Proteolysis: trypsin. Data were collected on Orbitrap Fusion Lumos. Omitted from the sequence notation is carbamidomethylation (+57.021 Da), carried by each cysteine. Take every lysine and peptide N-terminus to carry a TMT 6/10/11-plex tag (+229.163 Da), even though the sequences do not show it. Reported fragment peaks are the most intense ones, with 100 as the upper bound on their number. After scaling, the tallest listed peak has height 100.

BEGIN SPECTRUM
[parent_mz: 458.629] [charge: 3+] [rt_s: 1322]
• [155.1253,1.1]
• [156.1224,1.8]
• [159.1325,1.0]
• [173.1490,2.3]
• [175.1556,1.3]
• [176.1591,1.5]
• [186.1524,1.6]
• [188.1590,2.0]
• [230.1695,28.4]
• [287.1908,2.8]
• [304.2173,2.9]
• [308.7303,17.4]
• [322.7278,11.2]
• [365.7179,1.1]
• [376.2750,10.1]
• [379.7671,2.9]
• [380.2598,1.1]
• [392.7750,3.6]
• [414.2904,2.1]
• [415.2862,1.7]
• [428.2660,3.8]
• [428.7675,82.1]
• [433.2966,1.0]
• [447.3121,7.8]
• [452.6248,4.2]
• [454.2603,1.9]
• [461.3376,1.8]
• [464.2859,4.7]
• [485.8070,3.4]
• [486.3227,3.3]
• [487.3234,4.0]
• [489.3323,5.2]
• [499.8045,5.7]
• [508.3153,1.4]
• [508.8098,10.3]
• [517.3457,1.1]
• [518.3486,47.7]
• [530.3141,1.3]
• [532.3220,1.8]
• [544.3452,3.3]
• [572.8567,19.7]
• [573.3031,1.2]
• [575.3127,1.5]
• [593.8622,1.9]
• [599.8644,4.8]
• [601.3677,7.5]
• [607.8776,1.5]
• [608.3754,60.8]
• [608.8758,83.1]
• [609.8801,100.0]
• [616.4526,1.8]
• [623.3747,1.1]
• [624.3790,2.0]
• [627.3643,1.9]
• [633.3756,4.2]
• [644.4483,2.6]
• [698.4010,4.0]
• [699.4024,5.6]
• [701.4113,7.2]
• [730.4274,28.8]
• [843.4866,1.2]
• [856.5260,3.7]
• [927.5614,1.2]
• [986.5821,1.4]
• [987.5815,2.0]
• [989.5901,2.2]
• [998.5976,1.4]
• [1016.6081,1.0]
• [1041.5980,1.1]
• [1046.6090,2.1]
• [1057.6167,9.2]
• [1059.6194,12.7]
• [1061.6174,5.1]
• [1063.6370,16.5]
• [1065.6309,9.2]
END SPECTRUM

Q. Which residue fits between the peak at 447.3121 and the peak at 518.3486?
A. The observed gap, 71.0365, agrees with the residue mass of alanine (A), 71.0371.

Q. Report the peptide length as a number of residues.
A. Length: 7 residues.

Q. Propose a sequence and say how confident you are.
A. GKPDAAK
Probability correct: 99%

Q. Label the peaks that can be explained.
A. 230.17 (whole tag), 287.19 (b1), 322.73 (b2(2+)), 365.72 (y5(2+)), 376.28 (y1), 428.77 (b4(2+)), 447.31 (y2), 452.62 (prec-H2O(3+)), 464.29 (b5(2+)), 499.80 (b6(2+)), 518.35 (y3), 544.35 (y6(2+)), 616.45 (a2), 633.38 (y4), 644.45 (b2), 730.43 (y5), 856.53 (b4), 927.56 (b5), 998.60 (b6)

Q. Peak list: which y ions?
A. y1, y2, y3, y4, y5 and y6.

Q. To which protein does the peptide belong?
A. HMG box domain-containing protein (HMGB1, A0ABI7ZXN5), residues 166 to 172.

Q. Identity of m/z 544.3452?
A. It is y6(2+) at m/z 544.3452: the last 6 residues (KPDAAK), charge 2+.